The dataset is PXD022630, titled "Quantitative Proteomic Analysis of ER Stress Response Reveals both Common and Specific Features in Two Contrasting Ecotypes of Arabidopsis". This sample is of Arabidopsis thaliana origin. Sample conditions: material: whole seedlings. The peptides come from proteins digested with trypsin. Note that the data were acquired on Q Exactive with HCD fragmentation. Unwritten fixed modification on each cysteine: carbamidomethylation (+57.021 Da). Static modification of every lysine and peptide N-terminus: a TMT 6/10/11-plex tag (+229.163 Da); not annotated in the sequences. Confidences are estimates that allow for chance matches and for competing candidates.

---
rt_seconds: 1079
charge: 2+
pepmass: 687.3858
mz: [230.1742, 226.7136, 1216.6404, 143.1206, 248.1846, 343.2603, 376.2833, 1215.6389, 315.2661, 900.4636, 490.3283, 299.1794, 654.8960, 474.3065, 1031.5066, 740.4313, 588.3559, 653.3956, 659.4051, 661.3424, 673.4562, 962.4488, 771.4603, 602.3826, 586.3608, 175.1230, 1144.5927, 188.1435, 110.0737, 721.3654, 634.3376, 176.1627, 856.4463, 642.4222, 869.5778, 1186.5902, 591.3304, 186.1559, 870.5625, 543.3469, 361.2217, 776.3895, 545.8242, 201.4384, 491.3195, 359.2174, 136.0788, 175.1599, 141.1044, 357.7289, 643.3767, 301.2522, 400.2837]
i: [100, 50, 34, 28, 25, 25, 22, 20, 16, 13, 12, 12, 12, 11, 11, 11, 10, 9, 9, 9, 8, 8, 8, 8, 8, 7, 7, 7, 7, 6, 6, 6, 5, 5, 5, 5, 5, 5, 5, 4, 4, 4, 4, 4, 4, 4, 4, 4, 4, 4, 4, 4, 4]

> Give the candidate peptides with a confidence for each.
  LMCSYGGK: confident, 99%

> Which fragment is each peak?
136.08 -> immonium Y, 230.17 -> intact tag, 315.27 -> a1, 343.26 -> b1, 376.28 -> y1, 474.31 -> b2, 490.33 -> y3, 634.34 -> b3, 653.40 -> y4, 721.37 -> b4, 740.43 -> y5, 900.46 -> y6, 1031.51 -> y7

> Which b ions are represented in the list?
b1, b2, b3 and b4.

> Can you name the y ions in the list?
y1, y3, y4, y5, y6 and y7.

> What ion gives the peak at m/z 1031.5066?
Peak at m/z 1031.5066, assigned y7: the last 7 residues (MCSYGGK), charge 1+.

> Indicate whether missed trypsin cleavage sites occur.
No.